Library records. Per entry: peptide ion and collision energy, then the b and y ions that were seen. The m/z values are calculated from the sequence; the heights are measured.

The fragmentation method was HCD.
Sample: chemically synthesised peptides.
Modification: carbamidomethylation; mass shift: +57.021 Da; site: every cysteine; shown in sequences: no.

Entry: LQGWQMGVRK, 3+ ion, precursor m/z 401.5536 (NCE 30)
147.113 90 = y1; 230.156 41 = y4²⁺; 242.150 231 = b2; 295.676 34 = y5²⁺; 299.171 68 = b3; 303.214 115 = y2;
359.705 117 = y6²⁺; 452.745 91 = y7²⁺; 459.304 983 = y4; 481.255 454 = y8²⁺; 485.251 43 = b4; 545.285 104 = y9²⁺;
590.344 999 = y5; 613.309 11 = b5; 718.403 693 = y6; 904.482 101 = y7; 961.504 69 = y8

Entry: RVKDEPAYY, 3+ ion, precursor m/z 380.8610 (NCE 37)
182.081 999 = y1; 250.153 41 = b4²⁺; 256.177 160 = b2; 314.674 59 = b5²⁺; 345.145 26 = y2; 363.201 132 = b6²⁺;
384.272 99 = b3; 398.719 76 = b7²⁺; 499.299 640 = b4; 628.341 418 = b5; 725.394 40 = b6; 796.431 98 = b7

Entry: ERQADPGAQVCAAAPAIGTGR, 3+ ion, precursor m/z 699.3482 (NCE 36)
175.119 96 = y1; 232.140 19 = y2; 286.151 34 = b2; 333.188 16 = y3; 336.195 96 = y7²⁺; 371.714 13 = y8²⁺;
377.678 84 = b7²⁺; 390.210 157 = y4; 413.196 253 = b8²⁺; 414.210 50 = b3; 477.225 145 = b9²⁺; 485.247 26 = b4;
503.294 106 = y5; 526.760 117 = b10²⁺; 574.331 91 = y6; 600.274 957 = b5; 606.775 42 = b11²⁺; 642.294 40 = b12²⁺;
671.383 999 = y7; 697.326 30 = b6; 742.421 312 = y8; 754.348 225 = b7; 797.376 70 = b16²⁺; 813.458 372 = y9;
825.385 322 = b8; 884.495 330 = y10; 953.444 326 = b9; 1044.526 420 = y11; 1052.512 94 = b10; 1143.594 97 = y12;
1212.543 17 = b11; 1425.654 16 = b14

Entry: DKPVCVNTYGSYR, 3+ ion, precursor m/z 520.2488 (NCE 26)
175.119 31 = y1; 244.129 118 = b2; 300.644 122 = b5²⁺; 323.153 82 = y5²⁺; 338.182 46 = y2; 350.178 24 = b6²⁺;
373.677 29 = y6²⁺; 407.200 31 = b7²⁺; 425.214 70 = y3; 440.250 85 = b4; 457.724 88 = b8²⁺; 482.236 999 = y4;
560.248 56 = y9²⁺; 600.281 232 = b5; 645.299 503 = y5; 658.309 199 = y11²⁺; 699.349 160 = b6; 746.347 259 = y6;
813.392 88 = b7; 860.390 376 = y7; 914.440 97 = b8; 959.458 33 = y8; 1119.489 30 = y9

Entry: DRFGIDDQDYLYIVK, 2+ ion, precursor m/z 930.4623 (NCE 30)
147.113 456 = y1; 246.181 713 = y2; 272.135 91 = b2; 359.265 311 = y3; 522.329 271 = y4; 531.728 156 = b9²⁺;
589.309 76 = b5; 613.260 500 = b10²⁺; 635.413 85 = y5; 669.802 506 = b11²⁺; 704.336 456 = b6; 751.333 370 = b12²⁺;
798.476 238 = y6; 807.875 81 = b13²⁺; 819.363 333 = b7; 872.949 565 = y14²⁺; 913.503 29 = y7; 947.422 86 = b8;
1041.562 143 = y8; 1062.449 753 = b9; 1156.589 185 = y9; 1225.512 603 = b10; 1271.615 71 = y10; 1338.596 999 = b11;
1441.721 27 = y12; 1501.659 843 = b12; 1588.789 22 = y13; 1614.743 442 = b13; 1713.812 154 = b14

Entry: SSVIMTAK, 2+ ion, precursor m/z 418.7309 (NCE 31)
147.113 266 = y1; 175.071 397 = b2; 218.150 327 = y2; 274.140 78 = b3; 319.198 585 = y3; 450.238 762 = y4;
563.322 999 = y5; 662.391 526 = y6; 749.423 138 = y7